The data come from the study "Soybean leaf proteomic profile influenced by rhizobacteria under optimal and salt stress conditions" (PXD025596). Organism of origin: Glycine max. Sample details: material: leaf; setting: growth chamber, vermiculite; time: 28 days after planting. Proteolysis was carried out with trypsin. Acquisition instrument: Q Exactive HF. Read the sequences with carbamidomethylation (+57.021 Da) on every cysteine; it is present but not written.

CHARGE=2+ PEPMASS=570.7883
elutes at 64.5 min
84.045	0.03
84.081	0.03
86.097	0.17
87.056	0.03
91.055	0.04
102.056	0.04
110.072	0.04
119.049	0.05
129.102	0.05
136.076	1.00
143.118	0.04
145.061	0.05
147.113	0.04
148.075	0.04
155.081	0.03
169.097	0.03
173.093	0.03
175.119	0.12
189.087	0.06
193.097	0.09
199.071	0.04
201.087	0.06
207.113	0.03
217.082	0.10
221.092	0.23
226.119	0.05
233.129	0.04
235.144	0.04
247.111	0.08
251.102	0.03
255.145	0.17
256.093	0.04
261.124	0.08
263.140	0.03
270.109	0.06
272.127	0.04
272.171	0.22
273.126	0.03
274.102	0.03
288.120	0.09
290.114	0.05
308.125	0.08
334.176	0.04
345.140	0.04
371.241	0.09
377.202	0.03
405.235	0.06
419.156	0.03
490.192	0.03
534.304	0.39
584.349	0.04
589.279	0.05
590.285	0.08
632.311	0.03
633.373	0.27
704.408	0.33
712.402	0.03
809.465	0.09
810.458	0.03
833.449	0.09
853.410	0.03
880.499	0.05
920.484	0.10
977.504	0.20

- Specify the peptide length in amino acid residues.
  10 amino acid residues.

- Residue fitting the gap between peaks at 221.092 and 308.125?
  The gap comes to 87.033. The residue that fits is serine (S), residue mass 87.032.

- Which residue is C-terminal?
  Residue: arginine (R).

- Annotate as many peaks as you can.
  175.119 y(1) +R, 272.171 y(2) +P, 371.241 y(3) +V, 534.304 y(4) +Y, 633.373 y(5) +V, 704.408 y(6) +A, 833.449 y(7) +E, 920.484 y(8) +S, 977.504 y(9) +G, 221.092 b(2) +YG, 308.125 b(3) +S, 255.145 y(2)-NH3, 290.114 b(3)-H2O, 419.156 b(4)-H2O, 490.192 b(5)-H2O, 193.097 a(2), 145.061 internal GS, 173.093 internal EA-CO, 189.087 internal SE-CO, 199.071 internal SE-H2O, 201.087 internal EA, 217.082 internal SE, 235.144 internal VY-CO, 256.093 internal GSE-H2O, 263.140 internal VY, 270.109 internal SEA-H2O, 274.102 internal GSE, 288.120 internal SEA, 334.176 internal AVY, 345.140 internal GSEA, 84.045 Imm-E-H2O, 102.056 Imm-E, 136.076 Imm-Y

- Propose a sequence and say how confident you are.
  YGSEAVYVPR - very strong